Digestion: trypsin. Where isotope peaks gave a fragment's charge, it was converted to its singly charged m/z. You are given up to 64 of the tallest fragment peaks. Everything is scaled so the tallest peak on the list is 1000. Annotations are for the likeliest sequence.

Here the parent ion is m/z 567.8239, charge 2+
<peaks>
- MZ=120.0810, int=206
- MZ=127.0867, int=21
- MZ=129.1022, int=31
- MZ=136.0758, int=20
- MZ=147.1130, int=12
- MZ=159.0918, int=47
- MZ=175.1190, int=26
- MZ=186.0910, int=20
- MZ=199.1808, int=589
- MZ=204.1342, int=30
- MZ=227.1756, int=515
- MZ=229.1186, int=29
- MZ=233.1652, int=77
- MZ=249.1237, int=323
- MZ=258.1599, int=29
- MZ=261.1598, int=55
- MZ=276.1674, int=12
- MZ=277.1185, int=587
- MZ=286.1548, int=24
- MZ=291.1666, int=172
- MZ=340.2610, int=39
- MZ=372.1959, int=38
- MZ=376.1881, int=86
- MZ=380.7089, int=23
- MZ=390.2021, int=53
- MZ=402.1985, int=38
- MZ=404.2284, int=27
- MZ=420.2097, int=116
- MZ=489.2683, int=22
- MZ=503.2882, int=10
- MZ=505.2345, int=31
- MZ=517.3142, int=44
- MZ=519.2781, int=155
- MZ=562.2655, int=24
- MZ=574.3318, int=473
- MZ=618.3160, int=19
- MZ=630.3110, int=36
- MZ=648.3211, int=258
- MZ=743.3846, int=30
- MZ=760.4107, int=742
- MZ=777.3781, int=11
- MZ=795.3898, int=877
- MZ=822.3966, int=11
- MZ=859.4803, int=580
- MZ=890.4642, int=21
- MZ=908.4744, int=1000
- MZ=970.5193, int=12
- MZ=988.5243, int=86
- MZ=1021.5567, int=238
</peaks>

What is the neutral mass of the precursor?
Computed: 1133.633 Da. Method: (m/z − 1.00728) × 2.

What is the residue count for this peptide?
10 amino acid residues.

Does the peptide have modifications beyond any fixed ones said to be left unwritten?
No reportable modification.

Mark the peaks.
y1 (147.1130) | y2 (204.1342) | y3 (291.1666) | y4 (420.2097) | y5 (519.2781) | y6 (648.3211) | y7 (795.3898) | y8 (908.4744) | y9 (1021.5567) | b2 (227.1756) | b3 (340.2610) | y1-H2O (129.1022) | y4-H2O (402.1985) | y6-H2O (630.3110) | y7-H2O (777.3781) | y8-H2O (890.4642) | b9-H2O (970.5193) | a2 (199.1808) | EV internal (229.1186) | IF-CO internal (233.1652) | FE-CO internal (249.1237) | IF internal (261.1598) | FE internal (277.1185) | FEV internal (376.1881) | IFE internal (390.2021) | IFEV internal (489.2683) | LIFE internal (503.2882) | F immonium (120.0810)

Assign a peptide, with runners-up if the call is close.
#1 ILIFEVESGK (secure)

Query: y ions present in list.
y1, y2, y3, y4, y5, y6, y7, y8 and y9.

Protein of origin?
WD repeat-containing protein 61 isoform X1 (LOC113503531, A0A7E5WMJ8, Trichoplusia ni), residues 154 to 163.

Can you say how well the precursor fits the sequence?
The expected m/z is 567.8239, making the error 0.0 ppm.

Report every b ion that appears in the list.
b2 and b3.